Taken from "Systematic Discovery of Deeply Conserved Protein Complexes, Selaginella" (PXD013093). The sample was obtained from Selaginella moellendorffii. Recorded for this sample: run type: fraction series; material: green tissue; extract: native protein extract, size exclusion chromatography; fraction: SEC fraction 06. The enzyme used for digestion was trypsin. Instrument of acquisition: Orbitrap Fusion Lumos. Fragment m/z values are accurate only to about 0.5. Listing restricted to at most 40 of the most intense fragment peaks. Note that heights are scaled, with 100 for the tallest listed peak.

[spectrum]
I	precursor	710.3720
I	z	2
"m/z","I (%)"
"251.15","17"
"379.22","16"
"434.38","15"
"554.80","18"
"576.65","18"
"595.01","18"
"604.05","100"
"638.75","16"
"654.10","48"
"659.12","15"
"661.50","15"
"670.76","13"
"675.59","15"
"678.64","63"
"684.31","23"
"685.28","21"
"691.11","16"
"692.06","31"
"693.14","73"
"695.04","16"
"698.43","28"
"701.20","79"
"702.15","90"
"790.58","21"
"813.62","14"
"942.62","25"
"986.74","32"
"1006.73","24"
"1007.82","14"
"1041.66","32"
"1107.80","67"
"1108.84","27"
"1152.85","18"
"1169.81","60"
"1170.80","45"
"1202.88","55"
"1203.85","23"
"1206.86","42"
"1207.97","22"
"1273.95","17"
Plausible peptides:
1. NVVTSEKLDTDAK - firm, 99%
Theoretical neutral mass: 1418.7253 Da | Error: +2.9 ppm | Share of listed intensity explained: 43% | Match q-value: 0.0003 | From protein: 60S ribosomal protein L27 (SELMODRAFT_166700, D8QZM0) | Residues: 92-104 | Observed mass: 1418.729 Da
Annotation: y4+ = 434.38, y7+ = 790.58, y9+ = 1006.73, y10+ = 1107.80, y11+ = 1206.86, y11++ = 604.05, b9+ = 986.74, b11+ = 1202.88, b12+ = 1273.95, y11-H2O++ = 595.01, precursor-H2O++ = 701.20, y9+ isotope = 1007.82, y10+ isotope = 1108.84, b11+ isotope = 1203.85, y11+ isotope = 1207.97